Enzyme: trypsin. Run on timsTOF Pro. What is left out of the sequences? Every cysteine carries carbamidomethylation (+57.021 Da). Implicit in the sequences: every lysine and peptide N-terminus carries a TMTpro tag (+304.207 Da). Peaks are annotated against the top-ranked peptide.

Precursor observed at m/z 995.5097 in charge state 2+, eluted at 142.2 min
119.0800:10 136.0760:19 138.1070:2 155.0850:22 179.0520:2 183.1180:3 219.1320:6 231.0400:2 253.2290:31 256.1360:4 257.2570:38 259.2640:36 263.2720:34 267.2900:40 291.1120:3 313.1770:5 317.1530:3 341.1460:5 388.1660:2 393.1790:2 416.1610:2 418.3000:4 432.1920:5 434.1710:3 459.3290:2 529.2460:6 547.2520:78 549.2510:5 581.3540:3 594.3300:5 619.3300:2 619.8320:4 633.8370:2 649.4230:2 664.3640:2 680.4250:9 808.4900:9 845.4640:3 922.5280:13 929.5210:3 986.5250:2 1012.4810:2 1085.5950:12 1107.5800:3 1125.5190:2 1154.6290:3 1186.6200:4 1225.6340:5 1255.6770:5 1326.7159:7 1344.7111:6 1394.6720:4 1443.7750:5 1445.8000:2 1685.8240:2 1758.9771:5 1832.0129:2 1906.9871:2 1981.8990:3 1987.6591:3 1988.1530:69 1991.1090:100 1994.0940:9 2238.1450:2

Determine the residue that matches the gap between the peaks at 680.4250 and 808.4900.
The spacing comes out at 128.0650. That corresponds to glutamine (Q), residue mass 128.0586.

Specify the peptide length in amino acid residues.
The peptide has 15 residues.

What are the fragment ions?
- 393.1790: y3 +TCL
- 547.2520: y5 +PG
- 418.3000: b1 +L
- 581.3540: b2 +Y
- 680.4250: b3 +V
- 808.4900: b4 +Q
- 922.5280: b5 +N
- 1085.5950: b6 +Y
- 1186.6200: b7 +T
- 1344.7111: b9 +SA
- 1443.7750: b10 +V
- 432.1920: y4-H2O
- 529.2460: y5-H2O
- 1255.6770: b8-H2O
- 1326.7159: b9-H2O
- 986.5250: precursor-H2O++
- 416.1610: PGTC internal
- 136.0760: imm Y

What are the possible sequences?
LYVQNYTSAVPGTCL
Assignment confidence: 99%
Other possibilities: none found

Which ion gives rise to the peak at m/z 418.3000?
m/z 418.3000, ion b1, the first residue (L), charge 1+.